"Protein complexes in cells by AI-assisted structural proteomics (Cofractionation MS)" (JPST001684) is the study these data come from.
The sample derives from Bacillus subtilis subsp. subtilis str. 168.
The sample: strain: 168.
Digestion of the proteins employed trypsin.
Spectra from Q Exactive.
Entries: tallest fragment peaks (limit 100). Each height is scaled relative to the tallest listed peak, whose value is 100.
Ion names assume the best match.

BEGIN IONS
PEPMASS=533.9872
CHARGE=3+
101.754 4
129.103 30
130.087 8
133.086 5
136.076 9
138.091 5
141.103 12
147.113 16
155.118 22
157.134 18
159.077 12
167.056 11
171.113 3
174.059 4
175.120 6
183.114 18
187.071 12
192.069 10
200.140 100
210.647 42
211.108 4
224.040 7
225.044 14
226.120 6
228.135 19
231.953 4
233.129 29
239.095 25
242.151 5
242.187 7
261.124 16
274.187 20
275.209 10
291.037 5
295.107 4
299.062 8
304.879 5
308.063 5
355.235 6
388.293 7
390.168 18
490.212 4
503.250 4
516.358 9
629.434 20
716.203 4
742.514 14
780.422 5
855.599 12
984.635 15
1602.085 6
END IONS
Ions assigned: 147.113 is y1 +K, 275.209 is y2 +K, 388.293 is y3 +I, 516.358 is y4 +Q, 629.434 is y5 +L, 742.514 is y6 +L, 855.599 is y7 +L, 984.635 is y8 +E, 228.135 is b2 +NL, 129.103 is y1-18, 130.087 is y1-17, 211.108 is b2-17, 200.140 is a2, 226.120 is int GAP, 242.151 is int LGA, 355.235 is int LLQ, 390.168 is int PYE, 503.250 is int PYEL, 136.076 is immonium Y
Proposed sequence: NLGAPYELLLQIKK - 99%
Share of listed intensity explained: 47%; Organism: Bacillus subtilis; Order not shown by the fragments: N1-L2, G3-Y6